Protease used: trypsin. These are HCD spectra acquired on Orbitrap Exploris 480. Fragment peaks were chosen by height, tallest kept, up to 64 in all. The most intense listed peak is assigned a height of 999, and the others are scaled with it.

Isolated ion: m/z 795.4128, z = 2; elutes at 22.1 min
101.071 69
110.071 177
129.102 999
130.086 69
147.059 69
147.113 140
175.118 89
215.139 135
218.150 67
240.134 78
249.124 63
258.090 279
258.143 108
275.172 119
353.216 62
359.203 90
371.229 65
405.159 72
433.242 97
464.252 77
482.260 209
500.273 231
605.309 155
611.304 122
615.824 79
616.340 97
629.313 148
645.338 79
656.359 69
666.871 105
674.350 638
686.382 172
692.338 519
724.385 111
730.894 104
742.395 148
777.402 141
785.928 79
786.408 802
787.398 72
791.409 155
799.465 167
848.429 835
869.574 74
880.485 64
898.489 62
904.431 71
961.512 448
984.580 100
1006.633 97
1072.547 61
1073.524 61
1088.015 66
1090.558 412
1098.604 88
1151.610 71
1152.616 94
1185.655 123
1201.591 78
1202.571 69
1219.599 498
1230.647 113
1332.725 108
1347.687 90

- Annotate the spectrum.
  y1-H2O: 129.102
y9: 848.429
prec-H2O^2: 786.408
y13^2: 674.350
y7: 692.338
y12: 1219.599
y10: 961.512
y11: 1090.558
b4: 500.273
b4-H2O: 482.260
y8: 791.409
y6: 605.309
b5: 629.313
b6: 742.395
y1: 147.113
a2: 215.139
b5-H2O: 611.304
y2: 275.172
b6-H2O: 724.385
y2-NH3: 258.143
y14^2: 730.894
y13: 1347.687
y12-H2O: 1201.591
y1-NH3: 130.086
b12: 1202.571
immonium Q: 101.071
b3: 371.229
b8-H2O: 880.485
b3-H2O: 353.216
b8: 898.489
y11-NH3: 1073.524
y11-H2O: 1072.547

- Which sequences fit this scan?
  ELKEELGVSGCGLQK, probability 99%

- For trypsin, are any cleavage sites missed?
  1, after K3.

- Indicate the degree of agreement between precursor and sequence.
  That is an error of -1.3 ppm, since the calculated m/z is 795.4138.

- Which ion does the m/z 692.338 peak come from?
  The peak at m/z 692.338 comes from y7, that is, the last 7 residues (SGCGLQK), charge 1+.

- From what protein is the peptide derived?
  Ribosomal RNA small subunit methyltransferase A (rsmA, B2UR67), residues 361 to 375.